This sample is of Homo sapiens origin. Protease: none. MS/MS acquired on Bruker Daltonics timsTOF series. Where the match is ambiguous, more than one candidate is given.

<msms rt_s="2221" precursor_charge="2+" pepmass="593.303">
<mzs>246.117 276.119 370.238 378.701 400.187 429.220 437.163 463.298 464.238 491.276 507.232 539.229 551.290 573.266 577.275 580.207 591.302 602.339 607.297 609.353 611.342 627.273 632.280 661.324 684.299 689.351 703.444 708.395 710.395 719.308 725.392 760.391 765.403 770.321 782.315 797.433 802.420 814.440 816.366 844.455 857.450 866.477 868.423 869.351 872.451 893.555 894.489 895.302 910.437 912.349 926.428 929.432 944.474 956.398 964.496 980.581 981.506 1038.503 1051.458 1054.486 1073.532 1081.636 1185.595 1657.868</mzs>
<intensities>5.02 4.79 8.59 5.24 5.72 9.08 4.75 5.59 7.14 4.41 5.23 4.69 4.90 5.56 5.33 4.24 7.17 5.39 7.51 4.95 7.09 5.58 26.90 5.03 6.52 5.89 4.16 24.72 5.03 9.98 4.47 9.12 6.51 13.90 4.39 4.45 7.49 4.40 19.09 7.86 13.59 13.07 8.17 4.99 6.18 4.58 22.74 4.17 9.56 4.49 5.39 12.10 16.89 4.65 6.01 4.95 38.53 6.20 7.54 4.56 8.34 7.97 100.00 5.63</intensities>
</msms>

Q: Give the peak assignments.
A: y5 at 632.280, y6 +S at 719.308, y7 +P at 816.366, y8 +L at 929.432, b3 +KQL at 370.238, b7 at 708.395, b8 +W at 894.489, b9 +S at 981.506, b9++ at 491.276, b9-NH3 at 964.496, a8 at 866.477, precursor at 1185.595

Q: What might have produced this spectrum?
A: KQLPSPGWSW (prob. 99%)

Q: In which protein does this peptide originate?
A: Pseudouridylate synthase TRUB2, mitochondrial (TRUB2, O95900), residues 305 to 314.

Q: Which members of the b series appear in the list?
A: b3, b7, b8 and b9.

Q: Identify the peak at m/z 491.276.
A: At m/z 491.276 the ion is b9++, which denotes the first 9 residues (KQLPSPGWS), charge 2+.

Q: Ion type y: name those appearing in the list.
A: y5, y6, y7 and y8.